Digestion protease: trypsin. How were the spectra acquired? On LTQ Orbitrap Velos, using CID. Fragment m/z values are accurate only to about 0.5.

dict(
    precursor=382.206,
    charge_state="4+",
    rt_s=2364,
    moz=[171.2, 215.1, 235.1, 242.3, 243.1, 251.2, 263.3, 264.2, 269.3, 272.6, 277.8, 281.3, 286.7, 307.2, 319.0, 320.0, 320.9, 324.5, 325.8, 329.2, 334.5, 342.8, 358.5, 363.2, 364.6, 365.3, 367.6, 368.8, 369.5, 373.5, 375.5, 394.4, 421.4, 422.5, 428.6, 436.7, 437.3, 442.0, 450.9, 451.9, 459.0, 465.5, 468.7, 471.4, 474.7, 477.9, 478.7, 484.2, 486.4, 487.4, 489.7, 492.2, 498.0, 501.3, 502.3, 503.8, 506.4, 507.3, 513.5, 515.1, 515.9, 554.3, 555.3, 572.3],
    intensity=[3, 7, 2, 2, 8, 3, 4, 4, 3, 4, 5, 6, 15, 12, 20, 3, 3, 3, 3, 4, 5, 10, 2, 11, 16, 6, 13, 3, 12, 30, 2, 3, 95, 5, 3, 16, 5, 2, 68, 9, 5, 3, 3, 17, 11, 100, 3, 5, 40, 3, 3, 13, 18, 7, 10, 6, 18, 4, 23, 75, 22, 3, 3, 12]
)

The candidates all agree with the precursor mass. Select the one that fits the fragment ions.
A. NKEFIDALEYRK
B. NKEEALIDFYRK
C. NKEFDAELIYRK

(B)
Totals of matched b and y ions: 3 for A, 15 for B and 3 for C.

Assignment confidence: firm
Labelled peaks: 477.9 y7^2, 421.4 y6^2, 513.5 y8^2, 471.4 y11^3, 286.7 b5^2, 307.2 y4^2, 572.3 b5, 243.1 b2, 501.3 b4